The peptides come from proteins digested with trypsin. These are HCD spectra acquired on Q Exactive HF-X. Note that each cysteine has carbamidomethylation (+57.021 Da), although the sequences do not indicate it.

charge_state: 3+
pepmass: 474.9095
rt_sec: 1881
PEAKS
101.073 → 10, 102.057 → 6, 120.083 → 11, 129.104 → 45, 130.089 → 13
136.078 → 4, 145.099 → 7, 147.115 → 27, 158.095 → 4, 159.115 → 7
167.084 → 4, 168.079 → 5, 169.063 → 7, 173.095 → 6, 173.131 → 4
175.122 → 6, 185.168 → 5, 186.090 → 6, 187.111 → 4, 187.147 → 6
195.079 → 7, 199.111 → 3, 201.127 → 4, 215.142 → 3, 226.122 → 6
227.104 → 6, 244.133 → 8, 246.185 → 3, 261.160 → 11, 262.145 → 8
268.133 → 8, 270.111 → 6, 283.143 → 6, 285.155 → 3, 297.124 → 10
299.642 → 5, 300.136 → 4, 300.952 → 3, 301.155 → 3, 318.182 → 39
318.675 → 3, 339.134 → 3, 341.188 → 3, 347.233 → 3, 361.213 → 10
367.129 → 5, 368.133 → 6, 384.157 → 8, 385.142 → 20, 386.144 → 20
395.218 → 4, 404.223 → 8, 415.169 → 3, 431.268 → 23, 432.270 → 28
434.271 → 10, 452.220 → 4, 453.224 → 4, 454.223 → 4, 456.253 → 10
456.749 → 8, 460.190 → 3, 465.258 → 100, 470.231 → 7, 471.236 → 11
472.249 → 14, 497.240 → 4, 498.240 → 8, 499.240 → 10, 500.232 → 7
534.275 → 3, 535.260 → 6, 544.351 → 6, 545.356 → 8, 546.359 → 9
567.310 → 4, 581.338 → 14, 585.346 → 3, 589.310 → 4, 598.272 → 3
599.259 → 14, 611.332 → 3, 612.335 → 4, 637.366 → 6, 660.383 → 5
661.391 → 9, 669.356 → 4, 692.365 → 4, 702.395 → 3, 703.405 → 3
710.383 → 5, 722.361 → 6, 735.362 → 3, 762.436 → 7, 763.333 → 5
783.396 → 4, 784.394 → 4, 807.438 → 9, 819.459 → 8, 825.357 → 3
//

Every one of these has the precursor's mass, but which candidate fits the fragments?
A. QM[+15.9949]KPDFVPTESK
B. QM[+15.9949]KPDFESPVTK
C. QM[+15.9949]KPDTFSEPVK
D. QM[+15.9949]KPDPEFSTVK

Answer: D, QM[+15.9949]KPDPEFSTVK. How many b and y ions does each candidate match? 4 for A, 5 for B, 4 for C and 7 for D.

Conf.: very high, 99%
Annotation:
129.104: y1-H2O+
147.115: y1+
599.259: b5-NH3+
581.338: y5+
130.089: y1-NH3+
120.083: imm. F
434.271: y4+
101.073: a1+
807.438: y7+
404.223: y7++
102.057: imm. E
299.642: b5-H2O++
710.383: y6+
692.365: y6-H2O+
395.218: y7-H2O++
453.224: y8-NH3++
300.136: b5-NH3++
246.185: y2+
347.233: y3+
598.272: b5-H2O+
825.357: b7-NH3+